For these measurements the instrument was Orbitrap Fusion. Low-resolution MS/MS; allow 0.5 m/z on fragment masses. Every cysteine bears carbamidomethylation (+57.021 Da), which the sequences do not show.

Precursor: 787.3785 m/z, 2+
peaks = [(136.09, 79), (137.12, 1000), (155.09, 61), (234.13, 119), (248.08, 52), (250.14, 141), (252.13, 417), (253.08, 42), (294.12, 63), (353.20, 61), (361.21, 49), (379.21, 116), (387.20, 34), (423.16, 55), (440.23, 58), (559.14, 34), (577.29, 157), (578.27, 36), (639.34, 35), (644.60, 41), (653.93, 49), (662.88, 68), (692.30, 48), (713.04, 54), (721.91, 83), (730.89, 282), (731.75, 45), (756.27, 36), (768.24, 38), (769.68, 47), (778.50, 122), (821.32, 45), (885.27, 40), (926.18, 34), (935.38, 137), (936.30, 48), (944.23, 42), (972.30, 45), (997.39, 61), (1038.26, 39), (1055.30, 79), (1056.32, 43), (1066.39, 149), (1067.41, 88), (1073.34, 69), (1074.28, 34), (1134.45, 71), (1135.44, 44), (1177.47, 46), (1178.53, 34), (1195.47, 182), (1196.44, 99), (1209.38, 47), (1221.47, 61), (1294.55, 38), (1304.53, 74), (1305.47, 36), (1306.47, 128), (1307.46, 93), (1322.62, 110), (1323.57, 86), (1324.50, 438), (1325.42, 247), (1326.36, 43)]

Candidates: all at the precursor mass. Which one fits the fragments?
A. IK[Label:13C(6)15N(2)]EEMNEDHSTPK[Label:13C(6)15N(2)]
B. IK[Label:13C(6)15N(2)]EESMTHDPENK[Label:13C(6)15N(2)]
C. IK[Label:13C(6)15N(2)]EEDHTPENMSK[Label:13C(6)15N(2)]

Answer: A
Matched b and y ions: 20 for A, 9 for B and 9 for C.

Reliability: 0.99
Assigned peaks: 155.09 (y1), 252.13 (y2), 353.20 (y3), 440.23 (y4), 577.29 (y5), 692.30 (y6), 821.32 (y7), 935.38 (y8), 1066.39 (y9), 1195.47 (y10), 1324.50 (y11), 662.88 (y11^2), 730.89 (y12^2), 250.14 (b2), 379.21 (b3), 639.34 (b5), 997.39 (b8), 1134.45 (b9), 1221.47 (b10), 1322.62 (b11), 137.12 (y1-H2O), 234.13 (y2-H2O), 423.16 (y4-NH3), 1177.47 (y10-H2O), 1306.47 (y11-H2O), 721.91 (y12-H2O^2), 361.21 (b3-H2O), 1304.53 (b11-H2O), 1294.55 (a11), 778.50 (parent-H2O^2), 578.27 (y5 iso1), 936.30 (y8 iso1), 1067.41 (y9 iso1), 1135.44 (b9 iso1), 1196.44 (y10 iso1), 1323.57 (b11 iso1), 1325.42 (y11 iso1)